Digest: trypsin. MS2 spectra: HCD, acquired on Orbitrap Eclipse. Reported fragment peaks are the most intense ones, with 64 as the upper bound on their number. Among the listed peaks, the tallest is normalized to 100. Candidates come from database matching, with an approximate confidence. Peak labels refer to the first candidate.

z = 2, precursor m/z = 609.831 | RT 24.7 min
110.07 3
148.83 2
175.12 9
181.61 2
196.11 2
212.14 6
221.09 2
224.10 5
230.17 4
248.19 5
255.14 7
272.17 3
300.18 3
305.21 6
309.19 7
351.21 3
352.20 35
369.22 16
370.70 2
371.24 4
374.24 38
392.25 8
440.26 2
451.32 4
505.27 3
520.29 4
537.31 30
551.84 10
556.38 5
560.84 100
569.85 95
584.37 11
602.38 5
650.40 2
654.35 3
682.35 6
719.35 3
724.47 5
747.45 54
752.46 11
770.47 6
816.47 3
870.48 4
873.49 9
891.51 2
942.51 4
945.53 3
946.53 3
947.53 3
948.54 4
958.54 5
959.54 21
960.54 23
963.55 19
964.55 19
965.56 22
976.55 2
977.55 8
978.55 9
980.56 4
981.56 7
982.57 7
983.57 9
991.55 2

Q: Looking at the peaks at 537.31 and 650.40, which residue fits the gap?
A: Peak-to-peak difference 113.09; matches leucine or isoleucine (L/I), residue mass 113.08.

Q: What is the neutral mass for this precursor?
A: 1217.647 Da. Working: subtract the proton mass 1.00728 from the m/z, then multiply by 2.

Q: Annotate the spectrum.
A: y1 (175.12), y2 (272.17), y3 (369.22), y4 (440.26), y5 (537.31), y6 (650.40), y7 (747.45), b3 (682.35), y2-NH3 (255.14), y3-H2O (351.21), y3-NH3 (352.20), y5-NH3 (520.29), b3-H3PO4 (584.37), b5-H3PO4 (752.46), a3 (654.35), precursor-H3PO4++ (560.84), tag ion (305.21)

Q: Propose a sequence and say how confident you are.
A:
#1 (tmtpro)-S(ph)PLPAPPR (0.99)

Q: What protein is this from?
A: Extracellular matrix protein 2 (ECM2, O94769), residues 304 to 311; it is shared, with other genes numbering 1.

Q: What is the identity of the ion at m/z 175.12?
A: The peak at m/z 175.12 is the ion y1, which here means the last residue (R), charge 1+.

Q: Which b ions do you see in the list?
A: b3.

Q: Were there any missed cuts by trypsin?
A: There are none.